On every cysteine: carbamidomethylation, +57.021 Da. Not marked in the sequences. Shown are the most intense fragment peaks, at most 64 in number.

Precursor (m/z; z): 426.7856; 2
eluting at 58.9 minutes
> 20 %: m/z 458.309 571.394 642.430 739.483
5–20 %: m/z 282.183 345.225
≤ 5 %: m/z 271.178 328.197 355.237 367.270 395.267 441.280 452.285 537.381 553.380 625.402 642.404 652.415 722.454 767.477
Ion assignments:
* 271.18 = y2-17
* 282.18 = b3
* 328.20 = y3-17
* 345.23 = y3
* 355.24 = internal ALLG
* 367.27 = a4
* 395.27 = b4
* 441.28 = y4-17
* 452.29 = internal PALLG
* 458.31 = y4
* 571.39 = y5
* 625.40 = y6-17
* 642.43 = y6
* 722.45 = y7-17
* 739.48 = y7
Interpretation: LPALLGLR
Confidence: 0.99
Theoretical neutral mass: 851.5593 Da; Mass error: -3.1 ppm; Matched intensity: 96%; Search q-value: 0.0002; Neutral mass: 851.557 Da

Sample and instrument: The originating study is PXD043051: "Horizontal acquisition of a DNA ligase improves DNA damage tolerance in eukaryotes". This sample is of Adineta vaga origin. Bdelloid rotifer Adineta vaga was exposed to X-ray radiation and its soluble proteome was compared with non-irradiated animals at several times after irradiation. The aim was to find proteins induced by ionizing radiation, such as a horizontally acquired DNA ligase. Conditions of this sample: material: whole animal soluble protein extract. Enzyme: trypsin. These spectra were measured on timsTOF Pro.